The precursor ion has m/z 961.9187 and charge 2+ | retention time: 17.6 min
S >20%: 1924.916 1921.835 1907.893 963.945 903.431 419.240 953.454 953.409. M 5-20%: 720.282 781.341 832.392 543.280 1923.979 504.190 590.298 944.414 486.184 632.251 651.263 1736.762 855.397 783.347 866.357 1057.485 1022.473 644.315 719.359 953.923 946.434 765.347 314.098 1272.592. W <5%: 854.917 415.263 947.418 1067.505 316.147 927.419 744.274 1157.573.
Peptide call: ADTDTFSGALYGTW[Dioxidation]TER
Confidence: very low
Assigned peaks:
953.409 prec-NH3^2
720.282 b7-H2O
781.341 y6
504.190 b5
944.414 y7
486.184 b5-H2O
651.263 b6
1736.762 y15
866.357 b9
1057.485 y8
1272.592 y11

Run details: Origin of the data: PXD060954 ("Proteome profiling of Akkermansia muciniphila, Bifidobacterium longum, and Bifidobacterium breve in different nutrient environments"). organism=Akkermansia muciniphila ATCC BAA-835. Experimental condition: strain: ATCC BAA-835; treatment: monoculture; medium: BHI base medium; material: cell pellet; time: 24 h. The digesting enzyme was trypsin. Mass spectrometer: timsTOF Pro.